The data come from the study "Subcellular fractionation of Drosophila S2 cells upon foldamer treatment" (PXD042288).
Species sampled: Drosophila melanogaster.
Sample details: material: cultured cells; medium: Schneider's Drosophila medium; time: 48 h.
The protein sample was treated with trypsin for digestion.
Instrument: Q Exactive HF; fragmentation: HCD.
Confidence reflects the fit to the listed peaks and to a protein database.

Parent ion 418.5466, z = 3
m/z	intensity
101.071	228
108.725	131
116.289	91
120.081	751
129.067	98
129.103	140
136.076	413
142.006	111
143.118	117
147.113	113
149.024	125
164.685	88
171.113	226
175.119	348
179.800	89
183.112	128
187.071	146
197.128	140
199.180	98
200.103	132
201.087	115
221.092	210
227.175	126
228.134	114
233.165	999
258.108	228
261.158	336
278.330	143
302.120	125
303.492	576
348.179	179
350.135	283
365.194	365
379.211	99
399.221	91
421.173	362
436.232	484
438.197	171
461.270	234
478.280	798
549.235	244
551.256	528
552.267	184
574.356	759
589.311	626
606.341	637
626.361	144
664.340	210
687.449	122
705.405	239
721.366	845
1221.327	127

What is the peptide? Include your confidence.
YGEAQVQIW[+3.9949]R [probable, 90%]

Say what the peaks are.
101.071  imm(Q)
136.076  imm(Y)
175.119  y1
221.092  b2
258.108  int. GEA
350.135  b3
365.194  y2
421.173  b4
478.280  y3
549.235  b5
589.311  y4-NH3
606.341  y4
705.405  y5

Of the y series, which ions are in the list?
y1, y2, y3, y4 and y5.